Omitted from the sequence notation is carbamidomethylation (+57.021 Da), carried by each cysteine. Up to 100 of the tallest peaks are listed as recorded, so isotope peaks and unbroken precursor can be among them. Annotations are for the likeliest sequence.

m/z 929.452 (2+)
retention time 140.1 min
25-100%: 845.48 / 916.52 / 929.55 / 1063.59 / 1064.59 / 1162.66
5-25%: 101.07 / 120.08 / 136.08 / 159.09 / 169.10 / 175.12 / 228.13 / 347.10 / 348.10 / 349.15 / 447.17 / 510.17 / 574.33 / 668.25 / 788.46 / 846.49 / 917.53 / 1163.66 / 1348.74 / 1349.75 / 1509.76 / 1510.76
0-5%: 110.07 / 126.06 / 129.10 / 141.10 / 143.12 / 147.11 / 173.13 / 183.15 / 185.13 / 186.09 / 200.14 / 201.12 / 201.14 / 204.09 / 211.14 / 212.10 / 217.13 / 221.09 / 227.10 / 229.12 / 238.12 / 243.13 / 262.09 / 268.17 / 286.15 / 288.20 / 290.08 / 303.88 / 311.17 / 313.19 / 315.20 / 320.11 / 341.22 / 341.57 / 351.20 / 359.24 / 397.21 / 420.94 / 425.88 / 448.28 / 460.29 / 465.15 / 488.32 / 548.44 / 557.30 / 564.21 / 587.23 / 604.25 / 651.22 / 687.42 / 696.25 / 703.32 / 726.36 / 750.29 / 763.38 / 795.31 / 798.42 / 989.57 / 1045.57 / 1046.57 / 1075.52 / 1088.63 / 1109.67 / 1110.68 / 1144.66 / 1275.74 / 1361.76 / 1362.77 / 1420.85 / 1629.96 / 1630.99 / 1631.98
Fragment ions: 120.08 immonium F, 136.08 immonium Y, 159.09 immonium W, 175.12 y1, 185.13 int. AL, 200.14 int. LN-CO, 221.09 b2, 228.13 int. LN, 262.09 int. Q[Deamidated]C-CO, 286.15 int. WV, 288.20 y2, 290.08 int. Q[Deamidated]C, 347.10 int. GQ[Deamidated]C, 359.24 y3, 460.29 y4, 510.17 b4, 557.30 y5-NH3, 574.33 y5, 668.25 a5, 687.42 y6, 696.25 b5, 788.46 y7, 795.31 b6, 845.48 y8, 846.49 y8 iso1, 916.52 y9, 917.53 y9 iso1, 1045.57 y10-H2O, 1046.57 y10-H2O iso1, 1063.59 y10, 1064.59 y10 iso1, 1162.66 y11, 1163.66 y11 iso1, 1348.74 y12, 1349.75 y12 iso1
Best hit: YGQ[Deamidated]CWVFAGTLNTALR
How sure: 0.99
Other candidates: -
Chemical formula: C84H124N22O24S; Monoisotopic mass: 1856.8880 Da; Taxon: Homo sapiens; Residues the ladder does not order: Y1-G2, Q3-C4

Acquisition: The material is from Homo sapiens. Experimental condition: material: stimulated saliva; extract: LysC and trypsin digest; method: nano-LC C18 reversed phase, Q Exactive HF, top12 DDA HCD. Digestion enzyme: trypsin. Fragmentation used: HCD.